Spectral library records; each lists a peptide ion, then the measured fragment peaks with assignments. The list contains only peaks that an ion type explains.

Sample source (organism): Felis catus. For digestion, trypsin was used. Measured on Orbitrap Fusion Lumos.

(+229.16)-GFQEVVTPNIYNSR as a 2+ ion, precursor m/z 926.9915
```
{175.119, 26} (y1)
{230.170, 100} (cleaved tag)
{287.189, 27} (b1)
{406.265, 26} (a2)
{434.258, 27} (b2)
{691.359, 82} (b4)
{790.430, 58} (b5)
{863.436, 53} (y7)
{889.493, 71} (b6)
{917.985, 26} (p-H2O²⁺)
{918.477, 40} (p-NH3²⁺)
{990.540, 63} (b7)
{1063.550, 64} (y9)
{1162.622, 28} (y10)
```
Reliability: 99%